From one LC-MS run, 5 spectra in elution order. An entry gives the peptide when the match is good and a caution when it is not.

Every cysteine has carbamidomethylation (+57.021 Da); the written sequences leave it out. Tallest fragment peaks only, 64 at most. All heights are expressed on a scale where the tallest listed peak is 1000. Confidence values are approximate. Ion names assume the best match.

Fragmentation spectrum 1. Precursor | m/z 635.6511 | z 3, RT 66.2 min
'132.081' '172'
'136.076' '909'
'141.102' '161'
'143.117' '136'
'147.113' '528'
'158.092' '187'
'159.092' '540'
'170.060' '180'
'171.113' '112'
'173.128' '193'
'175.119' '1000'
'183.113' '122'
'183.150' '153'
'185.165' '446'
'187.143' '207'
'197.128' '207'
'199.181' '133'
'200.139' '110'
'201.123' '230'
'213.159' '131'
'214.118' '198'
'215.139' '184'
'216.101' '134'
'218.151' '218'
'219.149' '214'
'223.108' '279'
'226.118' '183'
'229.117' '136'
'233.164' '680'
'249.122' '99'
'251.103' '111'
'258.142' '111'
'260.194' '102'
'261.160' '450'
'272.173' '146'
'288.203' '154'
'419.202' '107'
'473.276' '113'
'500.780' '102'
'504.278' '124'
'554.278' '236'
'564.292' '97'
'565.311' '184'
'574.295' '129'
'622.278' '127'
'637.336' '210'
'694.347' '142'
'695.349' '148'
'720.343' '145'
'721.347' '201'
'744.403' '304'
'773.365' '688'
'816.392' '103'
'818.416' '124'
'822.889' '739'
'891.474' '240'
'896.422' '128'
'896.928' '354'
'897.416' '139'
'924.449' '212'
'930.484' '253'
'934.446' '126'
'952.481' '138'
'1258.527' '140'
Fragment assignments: y1 at 175.119 | y2 at 288.203 | y4 at 565.311 | y5 at 694.347 | y7 at 924.449 | y13^2 at 773.365 | y14^2 at 822.889 | y15^2 at 896.422 | b2 at 261.160 | y1-NH3 at 158.092 | a2 at 233.164 | VGG internal at 214.118 | Y immonium at 136.076
Shortlist:
1. IFVGGIKEDTEEYNLR with a sodium ion in place of a proton (+21.982 Da) (unlocalised) (very likely, 90%)

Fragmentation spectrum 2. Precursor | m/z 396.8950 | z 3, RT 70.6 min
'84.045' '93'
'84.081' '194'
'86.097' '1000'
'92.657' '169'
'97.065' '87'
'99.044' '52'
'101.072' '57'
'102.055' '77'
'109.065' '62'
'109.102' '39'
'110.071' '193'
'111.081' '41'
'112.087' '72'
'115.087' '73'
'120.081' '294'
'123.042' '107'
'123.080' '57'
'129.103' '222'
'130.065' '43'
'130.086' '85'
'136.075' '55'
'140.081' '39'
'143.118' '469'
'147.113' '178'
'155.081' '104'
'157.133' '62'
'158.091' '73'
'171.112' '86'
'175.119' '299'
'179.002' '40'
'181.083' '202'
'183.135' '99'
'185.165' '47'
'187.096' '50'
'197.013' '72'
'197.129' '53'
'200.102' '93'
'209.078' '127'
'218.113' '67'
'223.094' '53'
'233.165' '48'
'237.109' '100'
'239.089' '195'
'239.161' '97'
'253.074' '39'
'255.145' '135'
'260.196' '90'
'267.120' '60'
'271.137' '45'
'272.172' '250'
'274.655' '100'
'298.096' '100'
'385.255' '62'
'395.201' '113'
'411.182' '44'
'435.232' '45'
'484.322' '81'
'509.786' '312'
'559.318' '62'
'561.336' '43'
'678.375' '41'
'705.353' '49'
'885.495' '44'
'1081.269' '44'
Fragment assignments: y1 at 175.119 | y2 at 272.172 | y3 at 385.255 | y4 at 484.322 | y9^2 at 509.786 | y10^2 at 559.318 | b2 at 171.112 | b7 at 705.353 | y1-NH3 at 158.091 | y2-NH3 at 255.145 | a2 at 143.118 | AQA internal at 271.137 | Q-NH3 immonium at 84.045 | L/I immonium at 86.097 | Q immonium at 101.072 | R-NH3 immonium at 112.087
Shortlist:
1. AVAQALEVIPR with a sodium ion in place of a proton (+21.982 Da) (unlocalised) (very likely, 90%)

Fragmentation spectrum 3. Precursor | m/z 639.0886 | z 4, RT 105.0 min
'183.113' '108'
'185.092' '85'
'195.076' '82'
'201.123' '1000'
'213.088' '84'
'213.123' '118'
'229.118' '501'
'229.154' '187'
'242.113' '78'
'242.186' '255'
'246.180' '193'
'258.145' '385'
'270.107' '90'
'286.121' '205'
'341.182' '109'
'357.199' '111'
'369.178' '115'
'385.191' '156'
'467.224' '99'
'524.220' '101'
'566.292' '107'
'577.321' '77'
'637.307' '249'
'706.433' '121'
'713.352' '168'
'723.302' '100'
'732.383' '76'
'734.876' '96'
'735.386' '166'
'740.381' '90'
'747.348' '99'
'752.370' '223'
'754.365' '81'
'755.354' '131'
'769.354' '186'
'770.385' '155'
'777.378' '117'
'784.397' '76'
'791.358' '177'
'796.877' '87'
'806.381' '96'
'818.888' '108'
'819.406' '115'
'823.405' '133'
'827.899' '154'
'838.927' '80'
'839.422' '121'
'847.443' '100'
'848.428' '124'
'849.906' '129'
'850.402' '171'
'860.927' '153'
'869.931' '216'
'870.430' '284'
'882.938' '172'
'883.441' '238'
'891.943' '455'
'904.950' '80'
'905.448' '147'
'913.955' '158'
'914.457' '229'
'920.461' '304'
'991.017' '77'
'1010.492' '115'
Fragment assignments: -
Shortlist: none found

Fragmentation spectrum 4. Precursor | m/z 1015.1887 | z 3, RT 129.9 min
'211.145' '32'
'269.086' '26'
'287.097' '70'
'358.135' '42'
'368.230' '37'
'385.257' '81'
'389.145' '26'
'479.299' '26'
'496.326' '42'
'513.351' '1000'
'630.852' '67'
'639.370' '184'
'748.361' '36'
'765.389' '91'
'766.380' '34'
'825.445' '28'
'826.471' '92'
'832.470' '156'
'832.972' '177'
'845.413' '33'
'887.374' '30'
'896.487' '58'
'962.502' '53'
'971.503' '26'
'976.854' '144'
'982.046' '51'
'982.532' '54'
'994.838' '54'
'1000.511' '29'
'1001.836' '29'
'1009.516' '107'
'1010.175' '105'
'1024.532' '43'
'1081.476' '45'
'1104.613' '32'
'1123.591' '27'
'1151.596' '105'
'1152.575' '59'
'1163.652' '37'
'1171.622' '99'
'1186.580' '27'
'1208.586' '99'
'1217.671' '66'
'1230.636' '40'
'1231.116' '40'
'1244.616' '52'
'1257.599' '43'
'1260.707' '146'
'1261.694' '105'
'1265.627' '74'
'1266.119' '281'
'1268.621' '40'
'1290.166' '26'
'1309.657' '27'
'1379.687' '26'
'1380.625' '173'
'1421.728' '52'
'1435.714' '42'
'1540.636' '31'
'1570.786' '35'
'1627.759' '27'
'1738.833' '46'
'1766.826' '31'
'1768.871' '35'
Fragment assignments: y3 at 385.257 | y4 at 513.351 | y7 at 826.471 | y11^2 at 639.370 | y14^2 at 832.470 | y17^2 at 982.046 | b3 at 287.097 | b4 at 358.135 | b11 at 1081.476 | b14 at 1380.625 | b15 at 1540.636 | b17 at 1766.826 | b23^2 at 1208.586 | b24^2 at 1266.119 | y3-NH3 at 368.230 | y4-NH3 at 496.326 | y10-NH3 at 1163.652 | y11-NH3 at 1260.707 | y11-NH3^2 at 630.852 | b3-H2O at 269.086 | b24-NH3^2 at 1257.599 | a17 at 1738.833 | precursor-NH3^3 at 1009.516 | LP internal at 211.145 | y14^2 13C at 832.972
Shortlist:
1. DGNASGTTLLEALDCILPPTRPTDKPLR + a sodium ion in place of a proton (+21.982 Da) (site open) (toss-up, 40%)

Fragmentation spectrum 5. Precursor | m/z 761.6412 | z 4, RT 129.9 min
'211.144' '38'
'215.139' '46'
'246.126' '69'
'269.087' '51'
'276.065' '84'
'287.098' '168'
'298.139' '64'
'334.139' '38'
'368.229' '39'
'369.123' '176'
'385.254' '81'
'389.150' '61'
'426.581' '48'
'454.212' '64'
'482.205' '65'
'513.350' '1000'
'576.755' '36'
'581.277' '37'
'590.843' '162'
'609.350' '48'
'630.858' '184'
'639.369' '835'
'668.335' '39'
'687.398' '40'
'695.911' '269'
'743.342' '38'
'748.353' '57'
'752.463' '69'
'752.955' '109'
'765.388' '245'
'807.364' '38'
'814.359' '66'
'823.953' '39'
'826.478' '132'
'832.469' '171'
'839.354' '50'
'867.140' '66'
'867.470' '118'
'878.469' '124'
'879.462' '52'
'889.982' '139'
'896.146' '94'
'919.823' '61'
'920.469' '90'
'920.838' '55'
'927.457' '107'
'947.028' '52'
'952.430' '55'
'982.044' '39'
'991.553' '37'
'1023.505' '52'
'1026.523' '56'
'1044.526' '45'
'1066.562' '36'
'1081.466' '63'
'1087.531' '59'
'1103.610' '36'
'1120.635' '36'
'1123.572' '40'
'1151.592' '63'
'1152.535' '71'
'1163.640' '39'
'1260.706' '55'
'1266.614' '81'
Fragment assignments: -
Shortlist: no peptide assigned

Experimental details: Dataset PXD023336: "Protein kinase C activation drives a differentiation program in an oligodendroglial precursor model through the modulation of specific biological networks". Source species: Homo sapiens. Sample details: strain: MO3.13 oligodendroglial cell line; material: cells; treatment: untreated control; medium: DMEM high glucose with 10% FBS. The digestion used trypsin. For these measurements the instrument was Q Exactive and fragmentation was done by HCD.